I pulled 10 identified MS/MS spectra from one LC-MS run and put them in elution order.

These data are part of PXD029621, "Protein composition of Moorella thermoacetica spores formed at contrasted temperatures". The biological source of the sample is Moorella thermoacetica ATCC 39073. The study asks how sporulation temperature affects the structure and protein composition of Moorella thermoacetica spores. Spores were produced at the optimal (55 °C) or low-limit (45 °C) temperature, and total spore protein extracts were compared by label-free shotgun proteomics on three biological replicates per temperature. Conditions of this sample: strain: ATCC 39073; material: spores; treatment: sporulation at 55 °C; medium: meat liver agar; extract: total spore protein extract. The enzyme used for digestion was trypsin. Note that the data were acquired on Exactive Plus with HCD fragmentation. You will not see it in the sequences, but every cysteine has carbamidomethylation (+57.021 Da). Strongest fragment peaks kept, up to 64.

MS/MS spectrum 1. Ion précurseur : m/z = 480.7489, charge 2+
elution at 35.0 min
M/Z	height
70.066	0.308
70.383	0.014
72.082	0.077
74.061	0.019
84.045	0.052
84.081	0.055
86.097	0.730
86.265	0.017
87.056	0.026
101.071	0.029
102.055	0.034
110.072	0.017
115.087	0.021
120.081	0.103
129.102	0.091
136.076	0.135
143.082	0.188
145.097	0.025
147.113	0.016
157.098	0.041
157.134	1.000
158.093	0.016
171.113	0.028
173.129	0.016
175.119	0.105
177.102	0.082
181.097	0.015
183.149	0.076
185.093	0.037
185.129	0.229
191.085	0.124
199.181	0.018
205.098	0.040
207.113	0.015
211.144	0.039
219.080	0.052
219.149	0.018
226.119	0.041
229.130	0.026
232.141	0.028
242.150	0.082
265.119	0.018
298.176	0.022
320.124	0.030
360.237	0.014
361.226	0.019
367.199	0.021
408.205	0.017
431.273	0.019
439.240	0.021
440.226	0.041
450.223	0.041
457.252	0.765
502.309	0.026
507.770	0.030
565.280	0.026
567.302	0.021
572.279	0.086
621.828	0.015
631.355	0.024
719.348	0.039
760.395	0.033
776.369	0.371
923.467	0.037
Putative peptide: AIGFDPQGR [almost certain]
PTMs: none; Order not shown by the fragments: A1-I2, P6-Q7
Peaks accounted for:
mz,ion
70.066,imm. P
84.045,imm. Q-NH3
86.097,imm. L/I
101.071,imm. Q
120.081,imm. F
157.134,a2
158.093,y1-NH3
171.113,int(IG)
175.119,y1
177.102,int(GF-CO)
185.129,b2
205.098,int(GF)
226.119,int(PQ)
229.130,y4²⁺
232.141,y2
242.150,b3
320.124,int(GFD)
439.240,y4-H2O
440.226,y4-NH3
457.252,y4
572.279,y5
719.348,y6
776.369,y7

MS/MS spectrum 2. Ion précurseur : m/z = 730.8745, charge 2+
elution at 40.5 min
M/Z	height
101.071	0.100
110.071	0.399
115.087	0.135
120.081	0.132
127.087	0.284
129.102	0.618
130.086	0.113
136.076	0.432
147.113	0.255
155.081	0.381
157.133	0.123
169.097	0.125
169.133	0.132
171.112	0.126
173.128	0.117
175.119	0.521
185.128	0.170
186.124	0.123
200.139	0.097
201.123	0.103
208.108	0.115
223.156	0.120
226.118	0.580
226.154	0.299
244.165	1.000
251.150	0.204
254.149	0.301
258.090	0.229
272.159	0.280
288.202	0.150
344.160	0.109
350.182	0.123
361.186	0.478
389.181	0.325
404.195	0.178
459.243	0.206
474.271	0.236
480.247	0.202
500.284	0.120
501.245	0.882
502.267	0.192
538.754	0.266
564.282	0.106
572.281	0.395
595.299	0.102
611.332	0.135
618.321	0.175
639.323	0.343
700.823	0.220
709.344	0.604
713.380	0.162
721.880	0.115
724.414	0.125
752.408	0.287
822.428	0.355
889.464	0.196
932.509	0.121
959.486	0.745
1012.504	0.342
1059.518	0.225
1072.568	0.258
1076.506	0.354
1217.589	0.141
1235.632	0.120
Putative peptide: IASLPGATADM(+15.99)LER [highly likely]
PTMs: oxidation on M11; Organism: Moorella thermoacetica; Order not shown by the fragments: I1-A2, P5-D10, M11-E13
Peaks accounted for:
mz,ion
157.133,a2
175.119,y1
185.128,b2
244.165,a3
254.149,b3-H2O
272.159,b3
500.284,y4-CH4SO
538.754,y10²⁺
564.282,y4
595.299,y11²⁺
721.880,precursor-H2O²⁺
1012.504,y10-CH4SO
1076.506,y10

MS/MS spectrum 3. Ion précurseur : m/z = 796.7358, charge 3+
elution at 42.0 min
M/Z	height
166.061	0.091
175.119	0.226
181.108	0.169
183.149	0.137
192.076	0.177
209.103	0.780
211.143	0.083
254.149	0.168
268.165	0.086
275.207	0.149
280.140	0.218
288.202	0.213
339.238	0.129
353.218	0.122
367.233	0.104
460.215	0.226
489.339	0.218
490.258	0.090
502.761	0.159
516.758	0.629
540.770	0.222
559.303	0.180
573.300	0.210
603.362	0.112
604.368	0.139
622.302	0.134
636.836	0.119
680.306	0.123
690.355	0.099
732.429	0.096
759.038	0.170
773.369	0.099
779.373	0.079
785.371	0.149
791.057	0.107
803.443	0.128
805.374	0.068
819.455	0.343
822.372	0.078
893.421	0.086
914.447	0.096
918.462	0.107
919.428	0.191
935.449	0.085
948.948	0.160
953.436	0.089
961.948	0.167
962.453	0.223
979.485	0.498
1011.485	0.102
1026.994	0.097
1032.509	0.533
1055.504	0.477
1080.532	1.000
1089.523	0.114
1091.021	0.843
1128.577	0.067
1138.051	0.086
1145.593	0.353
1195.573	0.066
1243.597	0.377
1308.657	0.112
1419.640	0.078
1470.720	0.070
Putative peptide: LPGVVHAEDNLYTCSQDTLKK [almost certain]
PTMs: only the fixed ones; Order not shown by the fragments: A7-E8, T18-L19
Peaks accounted for:
mz,ion
181.108,int(HA-CO)
183.149,a2
209.103,int(HA)
211.143,b2
254.149,int(PGV)
268.165,b3
275.207,y2
339.238,a4
353.218,int(PGVV)
367.233,b4
489.339,y4
516.758,b10²⁺
540.770,y9²⁺
573.300,b11²⁺
603.362,b6
604.368,y5
622.302,y10²⁺
732.429,y6
759.038,y20³⁺
785.371,b14²⁺
791.057,precursor-NH3³⁺
803.443,b8
819.455,y7
893.421,y15²⁺
918.462,b9
953.436,y16-NH3²⁺
961.948,y16²⁺
962.453,y8-NH3
979.485,y8
1011.485,y17²⁺
1032.509,b10
1080.532,y9
1089.523,y19²⁺
1138.051,y20²⁺
1145.593,b11
1243.597,y10
1308.657,b12
1470.720,y12

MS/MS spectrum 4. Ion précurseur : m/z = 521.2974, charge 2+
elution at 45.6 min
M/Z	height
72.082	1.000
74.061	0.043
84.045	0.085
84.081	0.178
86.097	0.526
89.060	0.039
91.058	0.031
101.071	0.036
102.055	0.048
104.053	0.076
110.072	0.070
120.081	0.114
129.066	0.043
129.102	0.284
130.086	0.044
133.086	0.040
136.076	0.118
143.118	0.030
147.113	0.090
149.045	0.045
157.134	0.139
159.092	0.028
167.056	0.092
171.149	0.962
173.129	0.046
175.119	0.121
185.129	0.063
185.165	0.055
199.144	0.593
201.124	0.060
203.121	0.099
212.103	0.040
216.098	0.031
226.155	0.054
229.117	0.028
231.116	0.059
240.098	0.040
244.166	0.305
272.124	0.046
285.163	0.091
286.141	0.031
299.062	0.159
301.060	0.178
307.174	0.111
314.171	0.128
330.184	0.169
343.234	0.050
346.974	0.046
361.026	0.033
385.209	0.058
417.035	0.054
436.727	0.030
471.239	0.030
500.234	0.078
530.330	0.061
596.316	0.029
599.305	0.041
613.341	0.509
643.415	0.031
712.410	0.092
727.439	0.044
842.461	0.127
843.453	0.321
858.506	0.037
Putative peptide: VVMVPNLGGR [highly likely]
PTMs: none; Organism: Moorella thermoacetica; Order not shown by the fragments: P5-G9
Peaks accounted for:
mz,ion
72.082,imm. V
86.097,imm. L/I
104.053,imm. M
171.149,a2
175.119,y1
199.144,b2
203.121,int(VM-CO)
212.103,int(PN)
231.116,int(VM)
307.174,y6²⁺
330.184,b3
596.316,y6-NH3
613.341,y6
712.410,y7
843.453,y8

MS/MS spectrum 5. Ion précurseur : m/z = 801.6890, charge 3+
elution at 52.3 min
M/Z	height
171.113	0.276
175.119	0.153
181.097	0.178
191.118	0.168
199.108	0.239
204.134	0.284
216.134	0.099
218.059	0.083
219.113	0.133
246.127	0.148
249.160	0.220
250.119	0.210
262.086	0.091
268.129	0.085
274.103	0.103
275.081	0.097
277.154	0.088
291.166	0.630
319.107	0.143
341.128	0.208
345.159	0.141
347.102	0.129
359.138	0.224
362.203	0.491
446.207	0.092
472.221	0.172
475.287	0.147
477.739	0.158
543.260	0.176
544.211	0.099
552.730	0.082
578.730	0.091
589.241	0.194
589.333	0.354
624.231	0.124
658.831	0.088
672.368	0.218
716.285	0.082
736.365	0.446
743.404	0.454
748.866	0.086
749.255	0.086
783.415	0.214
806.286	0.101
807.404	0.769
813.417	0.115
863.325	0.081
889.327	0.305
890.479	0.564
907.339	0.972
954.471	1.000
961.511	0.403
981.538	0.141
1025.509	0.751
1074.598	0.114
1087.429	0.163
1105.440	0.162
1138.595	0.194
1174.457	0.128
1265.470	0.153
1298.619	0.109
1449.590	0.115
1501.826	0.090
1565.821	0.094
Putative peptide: KNCGECGTPTCLAFAM(+15.99)NLASGK [almost certain]
PTMs: oxidation on M16; Order not shown by the fragments: K1-E5, C6-G7, P9-T10, G21-K22
Peaks accounted for:
mz,ion
171.113,int(TP-CO)
181.097,int(TP-H2O)
191.118,int(AF-CO)
199.108,int(TP)
204.134,y2
218.059,int(CG)
219.113,int(AF)
262.086,int(TC)
275.081,int(NC)
291.166,y3
319.107,int(CGT)
341.128,int(PTC-H2O)
345.159,int(CLA)
347.102,int(CGE)
359.138,int(PTC)
362.203,y4
446.207,int(TCLA)
472.221,int(PTCL)
475.287,y5
477.739,y9²⁺
543.260,int(PTCLA)
589.241,b5
589.333,y6
624.231,b11-H2O²⁺
672.368,y7-CH4SO
736.365,y7
743.404,y8-CH4SO
748.866,y14²⁺
806.286,b7
807.404,y8
889.327,b8-H2O
907.339,b8
954.471,y9
961.511,y10-CH4SO
1025.509,y10
1074.598,y11-CH4SO
1087.429,b10-H2O
1105.440,b10
1138.595,y11
1265.470,b11
1298.619,y12
1449.590,b13

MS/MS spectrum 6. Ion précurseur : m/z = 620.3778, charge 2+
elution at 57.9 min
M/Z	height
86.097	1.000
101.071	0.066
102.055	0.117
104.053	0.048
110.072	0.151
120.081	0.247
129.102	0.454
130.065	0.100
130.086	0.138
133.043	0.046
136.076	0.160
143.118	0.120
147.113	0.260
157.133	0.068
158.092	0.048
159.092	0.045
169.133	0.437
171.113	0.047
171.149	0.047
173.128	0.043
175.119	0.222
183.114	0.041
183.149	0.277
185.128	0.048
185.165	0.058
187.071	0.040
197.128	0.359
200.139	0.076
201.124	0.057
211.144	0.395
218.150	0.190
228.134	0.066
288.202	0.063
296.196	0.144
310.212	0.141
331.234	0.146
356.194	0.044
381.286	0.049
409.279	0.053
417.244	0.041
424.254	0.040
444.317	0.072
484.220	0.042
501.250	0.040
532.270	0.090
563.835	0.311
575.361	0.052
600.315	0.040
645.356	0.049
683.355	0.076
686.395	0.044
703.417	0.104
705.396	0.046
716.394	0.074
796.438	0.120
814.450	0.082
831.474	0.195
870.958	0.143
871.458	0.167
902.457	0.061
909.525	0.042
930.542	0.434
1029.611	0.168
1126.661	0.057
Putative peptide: LPVVQQMILAK [almost certain]
PTMs: none; Order not shown by the fragments: none
Peaks accounted for:
mz,ion
86.097,imm. L/I
101.071,imm. Q
104.053,imm. M
129.102,y1-H2O
130.086,y1-NH3
147.113,y1
169.133,int(PV-CO)
183.149,a2
197.128,int(PV)
200.139,y2-H2O
201.124,y2-NH3
211.144,b2
218.150,y2
228.134,int(VQ)
296.196,int(PVV)
310.212,b3
331.234,y3
356.194,int(VQQ)
381.286,a4
409.279,b4
424.254,int(PVVQ)
444.317,y4
501.250,int(QQMI)
563.835,y10²⁺
575.361,y5
683.355,int(PVVQQM)
686.395,y6-NH3
703.417,y6
796.438,b7
814.450,y7-NH3
831.474,y7
909.525,b8
930.542,y8
1029.611,y9
1126.661,y10
Probable co-eluting peptide: ALGHSIFTEGEALDEIR/3 at m/z 619.98, with y1 175.119, b2 185.128, y2 288.202, y3 417.244, y4 532.270, y5 645.356, y6 716.394, y8 902.457

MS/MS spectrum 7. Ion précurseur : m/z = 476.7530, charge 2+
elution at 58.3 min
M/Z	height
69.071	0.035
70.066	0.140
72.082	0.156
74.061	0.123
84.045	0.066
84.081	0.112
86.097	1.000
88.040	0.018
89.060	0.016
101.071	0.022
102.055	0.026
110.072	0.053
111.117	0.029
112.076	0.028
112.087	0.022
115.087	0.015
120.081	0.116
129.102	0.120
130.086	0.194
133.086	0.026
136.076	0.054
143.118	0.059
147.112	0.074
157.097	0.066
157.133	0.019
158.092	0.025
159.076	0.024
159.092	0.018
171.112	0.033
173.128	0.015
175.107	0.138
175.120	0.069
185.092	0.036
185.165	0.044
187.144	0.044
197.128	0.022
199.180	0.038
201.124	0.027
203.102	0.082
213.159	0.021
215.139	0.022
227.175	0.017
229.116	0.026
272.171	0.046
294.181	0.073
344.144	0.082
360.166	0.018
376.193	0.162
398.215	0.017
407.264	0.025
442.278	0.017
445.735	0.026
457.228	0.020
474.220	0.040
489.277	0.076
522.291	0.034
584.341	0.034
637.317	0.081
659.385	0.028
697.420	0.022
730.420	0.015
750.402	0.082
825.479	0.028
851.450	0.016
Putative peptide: TTLDDLFK [almost certain]
PTMs: none; Order not shown by the fragments: none
Peaks accounted for:
mz,ion
74.061,a1
84.081,imm. K-NH3
86.097,imm. L/I
88.040,imm. D
120.081,imm. F
129.102,y1-H2O
130.086,y1-NH3
147.112,y1
175.107,a2
185.092,b2-H2O
187.144,int(TL-CO)
197.128,int(TL-H2O)
201.124,int(LD-CO)
203.102,b2
215.139,int(TL)
229.116,int(LD)
294.181,y2
344.144,int(LDD)
407.264,y3
457.228,int(LDDL)
522.291,y4
637.317,y5
750.402,y6
851.450,y7

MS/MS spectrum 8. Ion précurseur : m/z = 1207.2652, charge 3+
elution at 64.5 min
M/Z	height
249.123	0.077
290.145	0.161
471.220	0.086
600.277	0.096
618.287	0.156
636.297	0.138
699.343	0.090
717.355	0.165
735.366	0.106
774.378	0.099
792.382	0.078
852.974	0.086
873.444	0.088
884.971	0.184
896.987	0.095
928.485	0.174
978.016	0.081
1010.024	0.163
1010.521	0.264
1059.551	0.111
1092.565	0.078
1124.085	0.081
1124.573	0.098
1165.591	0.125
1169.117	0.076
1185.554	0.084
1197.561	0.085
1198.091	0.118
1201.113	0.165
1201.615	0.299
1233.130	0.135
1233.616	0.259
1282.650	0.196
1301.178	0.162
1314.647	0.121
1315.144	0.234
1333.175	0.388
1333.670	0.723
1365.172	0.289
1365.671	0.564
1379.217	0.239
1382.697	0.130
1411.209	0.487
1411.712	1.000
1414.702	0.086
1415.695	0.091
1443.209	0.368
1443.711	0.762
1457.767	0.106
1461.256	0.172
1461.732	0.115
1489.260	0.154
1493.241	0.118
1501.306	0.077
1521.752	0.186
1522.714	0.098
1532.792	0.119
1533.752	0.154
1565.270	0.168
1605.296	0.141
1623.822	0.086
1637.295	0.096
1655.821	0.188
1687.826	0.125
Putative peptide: VFTGSSGVGVTYAM(+15.99)EVYSPISGERLPVQM(+15.99)AIADR [highly likely]
PTMs: oxidation on M14 and oxidation on M29; Order not shown by the fragments: V1-G7, Y12-M14, P19-A32, D33-R34
Peaks accounted for:
mz,ion
290.145,y2
618.287,b7-H2O
636.297,b7
717.355,b8-H2O
735.366,b8
774.378,b9-H2O
792.382,b9
852.974,y16-CH4SO²⁺
873.444,b10-H2O
884.971,y16²⁺
928.485,y17²⁺
978.016,y18-CH4SO²⁺
1010.024,y18²⁺
1010.521,y18²⁺ isotope
1059.551,y19²⁺
1124.085,y20²⁺
1282.650,y23-CH4SO²⁺
1314.647,y23²⁺
1315.144,y23²⁺ isotope
1333.175,y24-CH4SO²⁺
1333.670,y24-CH4SO²⁺ isotope
1365.172,y24²⁺
1365.671,y24²⁺ isotope
1382.697,y25-CH4SO²⁺
1411.209,y26-CH4SO²⁺
1411.712,y26-CH4SO²⁺ isotope
1414.702,y25²⁺
1443.209,y26²⁺
1443.711,y26²⁺ isotope

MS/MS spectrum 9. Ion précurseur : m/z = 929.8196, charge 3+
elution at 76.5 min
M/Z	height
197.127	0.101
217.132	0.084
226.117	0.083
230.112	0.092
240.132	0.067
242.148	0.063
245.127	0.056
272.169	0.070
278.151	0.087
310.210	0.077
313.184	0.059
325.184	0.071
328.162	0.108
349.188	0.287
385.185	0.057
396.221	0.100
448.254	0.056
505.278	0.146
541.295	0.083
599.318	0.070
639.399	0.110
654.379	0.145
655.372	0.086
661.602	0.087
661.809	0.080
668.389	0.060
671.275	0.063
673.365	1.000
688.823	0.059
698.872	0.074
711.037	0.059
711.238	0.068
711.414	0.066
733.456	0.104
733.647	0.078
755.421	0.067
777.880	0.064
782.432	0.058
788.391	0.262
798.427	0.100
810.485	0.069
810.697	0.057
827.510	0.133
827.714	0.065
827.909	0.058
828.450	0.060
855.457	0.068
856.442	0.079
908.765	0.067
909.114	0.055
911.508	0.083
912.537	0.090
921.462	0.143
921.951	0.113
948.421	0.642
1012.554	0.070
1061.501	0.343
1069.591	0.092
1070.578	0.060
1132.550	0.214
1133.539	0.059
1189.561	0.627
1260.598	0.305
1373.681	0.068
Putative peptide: TDKPVIGSLTGPFTLAGALCDPAGVAMK [almost certain]
PTMs: only the fixed ones; Order not shown by the fragments: T1-V5, G7-S8, P12-T14, P22-A23, M27-K28
Peaks accounted for:
mz,ion
197.127,int(PV)
217.132,int(PF-CO)
226.117,int(PAG)
242.148,int(LAG)
245.127,int(PF)
278.151,y2
310.210,int(PVI)
313.184,int(LAGA)
325.184,int(PAGV)
349.188,y3
396.221,int(PAGVA)
448.254,y4
505.278,y5
541.295,b5
654.379,b6
673.365,y7
698.872,b14-H2O²⁺
755.421,b15-H2O²⁺
788.391,y8
798.427,b8
828.450,b17²⁺
855.457,b18-NH3²⁺
911.508,b9
948.421,y9
1012.554,b10
1061.501,y10
1069.591,b11
1132.550,y11
1189.561,y12
1260.598,y13
1373.681,y14

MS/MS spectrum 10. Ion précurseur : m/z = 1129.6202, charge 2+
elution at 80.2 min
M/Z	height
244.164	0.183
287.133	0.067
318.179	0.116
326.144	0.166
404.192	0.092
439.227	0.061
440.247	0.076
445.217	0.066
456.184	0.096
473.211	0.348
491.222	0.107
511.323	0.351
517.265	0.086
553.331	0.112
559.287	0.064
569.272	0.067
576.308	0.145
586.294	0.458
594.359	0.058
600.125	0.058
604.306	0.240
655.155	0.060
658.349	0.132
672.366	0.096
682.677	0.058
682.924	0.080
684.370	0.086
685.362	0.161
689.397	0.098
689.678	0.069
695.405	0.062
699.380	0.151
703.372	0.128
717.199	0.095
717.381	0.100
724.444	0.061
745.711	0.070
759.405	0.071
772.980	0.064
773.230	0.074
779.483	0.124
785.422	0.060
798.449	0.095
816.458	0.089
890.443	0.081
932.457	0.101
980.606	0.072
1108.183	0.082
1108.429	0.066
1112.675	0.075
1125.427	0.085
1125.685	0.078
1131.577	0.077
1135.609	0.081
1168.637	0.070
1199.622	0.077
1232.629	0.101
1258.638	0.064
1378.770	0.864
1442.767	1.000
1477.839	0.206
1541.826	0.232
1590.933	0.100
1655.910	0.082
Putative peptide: LSAGAGFIVPITGAIMTM(+15.99)PGLPK [highly likely]
PTMs: oxidation on M18; Order not shown by the fragments: L1-F7, P10-I11, G13-I15, P19-L21, P22-K23
Peaks accounted for:
mz,ion
244.164,y2
287.133,int(SAGA)
318.179,int(GFI)
439.227,b6-H2O
440.247,int(PITGA)
511.323,y5
553.331,int(PITGAI)
576.308,a7
586.294,b7-H2O
594.359,y6-CH4SO
604.306,b7
658.349,y6
689.397,a8
695.405,y7-CH4SO
699.380,b8-H2O
717.381,b8
759.405,y7
798.449,b9-H2O
816.458,b9
890.443,y8
1131.577,y11
1168.637,y12-CH4SO
1232.629,y12
1378.770,y14-CH4SO
1442.767,y14
1477.839,y15-CH4SO
1541.826,y15